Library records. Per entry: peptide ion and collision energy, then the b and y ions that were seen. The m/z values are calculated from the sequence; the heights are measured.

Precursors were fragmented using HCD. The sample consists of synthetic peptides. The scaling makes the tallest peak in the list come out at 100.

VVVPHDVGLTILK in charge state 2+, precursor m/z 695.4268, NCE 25
[
147.11 (5) (y1)
199.14 (24) (b2)
260.20 (3) (y2)
298.21 (8) (b3)
373.28 (1) (y3)
395.27 (1) (b4)
474.33 (1) (y4)
498.30 (10) (y9²⁺)
509.29 (1) (b10²⁺)
532.32 (1) (b5)
546.82 (100) (y10²⁺)
565.83 (1) (b11²⁺)
596.36 (24) (y11²⁺)
644.43 (2) (y6)
645.89 (2) (y12²⁺)
647.35 (1) (b6)
743.50 (2) (y7)
746.42 (1) (b7)
803.44 (1) (b8)
858.53 (4) (y8)
916.53 (1) (b9)
995.59 (2) (y9)
1017.57 (1) (b10)
1092.64 (24) (y10)
1130.66 (1) (b11)
1191.71 (2) (y11)
1243.74 (1) (b12)
]

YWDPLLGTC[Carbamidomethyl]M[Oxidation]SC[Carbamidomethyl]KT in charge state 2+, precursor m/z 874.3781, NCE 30
[
248.16 (38) (y2)
350.15 (62) (b2)
408.19 (11) (y3)
465.18 (62) (b3)
495.22 (9) (y4)
562.23 (10) (b4)
642.29 (54) (y11²⁺)
788.40 (15) (b6)
802.29 (15) (y6)
903.34 (15) (y7)
960.36 (100) (y8)
1073.44 (52) (y9)
1283.58 (80) (y11)
1398.61 (22) (y12)
]

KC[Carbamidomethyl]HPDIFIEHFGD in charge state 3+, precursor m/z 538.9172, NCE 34
[
134.04 (31) (y1)
191.07 (11) (y2)
213.60 (3) (b3²⁺)
289.13 (8) (b2)
319.64 (100) (b5²⁺)
338.13 (20) (y3)
359.16 (3) (y6²⁺)
376.18 (20) (b6²⁺)
426.19 (62) (b3)
432.70 (4) (y7²⁺)
449.72 (17) (b7²⁺)
475.19 (52) (y4)
506.26 (9) (b8²⁺)
570.78 (13) (b9²⁺)
595.28 (10) (y10²⁺)
604.24 (34) (y5)
638.27 (47) (b5)
717.32 (39) (y6)
751.36 (18) (b6)
864.39 (35) (y7)
898.42 (11) (b7)
977.47 (9) (y8)
1011.51 (3) (b8)
1092.50 (8) (y9)
1140.55 (10) (b9)
1189.55 (3) (y10)
]

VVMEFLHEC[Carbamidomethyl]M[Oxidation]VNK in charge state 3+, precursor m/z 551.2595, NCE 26
[
147.11 (13) (y1)
199.14 (21) (b2)
261.16 (4) (y2)
467.20 (3) (y7²⁺)
523.74 (2) (y8²⁺)
597.28 (9) (y9²⁺)
661.80 (11) (y10²⁺)
667.29 (3) (y5)
727.32 (100) (y11²⁺)
776.85 (21) (y12²⁺)
796.33 (4) (y6)
933.39 (7) (y7)
1046.48 (2) (y8)
]

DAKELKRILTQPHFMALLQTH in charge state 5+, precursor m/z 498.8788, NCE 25
[
156.08 (19) (y1)
187.07 (2) (b2)
249.64 (7) (y4²⁺)
257.12 (10) (y2)
385.18 (16) (y3)
498.27 (88) (y4)
510.96 (7) (b13³⁺)
559.99 (16) (b14³⁺)
603.67 (15) (b15³⁺)
627.35 (100) (b16³⁺)
665.04 (18) (b17³⁺)
765.94 (3) (b13²⁺)
839.48 (3) (b14²⁺)
940.51 (5) (b16²⁺)
]

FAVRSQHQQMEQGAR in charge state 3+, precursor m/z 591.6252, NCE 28
[
175.12 (18) (y1)
219.11 (7) (b2)
303.18 (15) (y3)
413.72 (41) (b7²⁺)
431.24 (25) (y4)
474.22 (25) (y8²⁺)
477.75 (100) (b8²⁺)
541.78 (83) (b9²⁺)
542.75 (25) (y9²⁺)
560.28 (40) (y5)
607.30 (16) (b10²⁺)
650.30 (9) (y11²⁺)
671.82 (16) (b11²⁺)
689.37 (37) (b6)
691.32 (72) (y6)
728.35 (11) (y12²⁺)
735.85 (9) (b12²⁺)
777.88 (21) (y13²⁺)
813.40 (24) (y14²⁺)
819.38 (94) (y7)
826.43 (83) (b7)
947.44 (34) (y8)
954.49 (13) (b8)
]

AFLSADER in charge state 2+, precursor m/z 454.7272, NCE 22
[
175.12 (1) (y1)
219.11 (63) (b2)
304.16 (13) (y2)
332.20 (12) (b3)
345.67 (18) (y6²⁺)
419.21 (6) (y7²⁺)
490.23 (16) (y4)
577.26 (85) (y5)
605.29 (1) (b6)
690.34 (100) (y6)
837.41 (2) (y7)
]

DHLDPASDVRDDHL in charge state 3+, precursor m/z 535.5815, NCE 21
[
132.10 (2) (y1)
135.08 (1) (y2²⁺)
253.09 (44) (b2)
269.16 (3) (y2)
366.18 (15) (b3)
377.70 (100) (y6²⁺)
384.19 (7) (y3)
481.20 (21) (b4)
553.76 (3) (b10²⁺)
562.77 (56) (y10²⁺)
611.28 (14) (b11²⁺)
620.28 (37) (y11²⁺)
649.29 (1) (b6)
668.79 (7) (b12²⁺)
676.83 (68) (y12²⁺)
736.33 (1) (b7)
737.32 (14) (b13²⁺)
754.38 (1) (y6)
851.35 (32) (b8)
956.44 (1) (y8)
]

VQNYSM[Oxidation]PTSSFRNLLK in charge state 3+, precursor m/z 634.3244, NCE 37
[
147.11 (22) (y1)
228.13 (34) (b2)
260.20 (9) (y2)
342.18 (7) (b3)
373.28 (1) (y3)
482.78 (3) (y8²⁺)
487.32 (2) (y4)
505.24 (2) (b4)
533.31 (4) (y9²⁺)
581.83 (42) (y10²⁺)
592.27 (1) (b5)
643.42 (4) (y5)
655.35 (5) (y11²⁺)
698.87 (7) (y12²⁺)
780.40 (4) (y13²⁺)
790.49 (5) (y6)
837.42 (3) (y14²⁺)
877.53 (11) (y7)
964.56 (25) (y8)
1065.61 (13) (y9)
1162.66 (100) (y10)
1309.69 (4) (y11)
1396.73 (4) (y12)
]

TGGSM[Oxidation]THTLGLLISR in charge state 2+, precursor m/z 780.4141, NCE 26
[
159.08 (3) (b2)
175.12 (26) (y1)
216.10 (4) (b3)
262.15 (50) (y2)
303.13 (7) (b4)
375.24 (34) (y3)
450.17 (11) (b5)
488.32 (40) (y4)
505.31 (13) (y9²⁺)
551.21 (11) (b6)
555.84 (9) (y10²⁺)
593.30 (5) (b12²⁺)
601.40 (12) (y5)
629.35 (25) (y11²⁺)
658.42 (82) (y6)
672.87 (29) (y12²⁺)
688.27 (37) (b7)
701.38 (67) (y13²⁺)
729.89 (35) (y14²⁺)
789.32 (32) (b8)
872.56 (100) (y8)
902.40 (28) (b9)
959.43 (9) (b10)
1009.62 (63) (y9)
1072.51 (21) (b11)
1110.66 (43) (y10)
1185.59 (16) (b12)
1298.68 (17) (b13)
1385.71 (5) (b14)
]